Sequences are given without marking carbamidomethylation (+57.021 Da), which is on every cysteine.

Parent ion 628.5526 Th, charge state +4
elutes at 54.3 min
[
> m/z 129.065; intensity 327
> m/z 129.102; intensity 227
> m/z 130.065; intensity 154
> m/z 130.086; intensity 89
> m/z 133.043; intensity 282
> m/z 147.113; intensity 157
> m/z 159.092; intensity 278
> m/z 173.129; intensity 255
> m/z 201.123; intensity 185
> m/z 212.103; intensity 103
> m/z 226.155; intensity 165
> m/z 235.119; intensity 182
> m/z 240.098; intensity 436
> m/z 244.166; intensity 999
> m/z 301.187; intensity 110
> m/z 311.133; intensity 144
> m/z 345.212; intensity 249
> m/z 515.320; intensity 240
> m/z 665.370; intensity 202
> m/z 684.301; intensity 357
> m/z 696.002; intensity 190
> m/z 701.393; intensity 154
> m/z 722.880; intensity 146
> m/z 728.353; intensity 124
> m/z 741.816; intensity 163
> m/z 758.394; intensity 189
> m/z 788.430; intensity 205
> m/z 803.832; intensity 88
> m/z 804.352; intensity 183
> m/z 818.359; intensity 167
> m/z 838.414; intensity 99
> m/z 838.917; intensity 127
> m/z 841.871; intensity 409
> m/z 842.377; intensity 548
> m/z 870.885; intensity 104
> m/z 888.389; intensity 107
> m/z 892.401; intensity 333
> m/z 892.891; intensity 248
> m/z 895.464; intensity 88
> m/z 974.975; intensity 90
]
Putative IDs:
- EQAPHCICAN[+0.9840]GRQTVSWAVTPK: probable, 95%
Mods: deamidation on N10
Formula: C106H167N33O34S2
Theoretical neutral mass: 2510.1795 Da
Precursor error: +0.7 ppm
Backbone bonds with an ion: 13 of 21
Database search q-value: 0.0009
Taxon: Homo sapiens
Precursor neutral mass: 2510.181 Da
Order taken from the database: E1-A3, C6-I7, G11-V15, A18-V19
Assigned peaks: y1-H2O (129.102), y1-NH3 (130.086), imm. C(cam) (133.043), y1 (147.113), imm. W (159.092), TV-CO internal (173.129), TV internal (201.123), y2-H2O (226.155), PH internal (235.119), b2-H2O (240.098), y2 (244.166), b3-H2O (311.133), y3 (345.212), y5 (515.320), y12++ (665.370), y18+++ (696.002), y6 (701.393), y13++ (722.880), y19+++ (728.353), y14++ (758.394), y7 (788.430), b7-H2O (818.359), y15++ (838.414), y15++ iso1 (838.917), y17++ (974.975)

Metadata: The sample was sourced from Homo sapiens. The sample: material: L-PRF conditioned medium; extract: conditioned medium, 3 kDa ultrafiltration. Digestion: trypsin. Spectra were recorded on LTQ Orbitrap Elite using HCD fragmentation.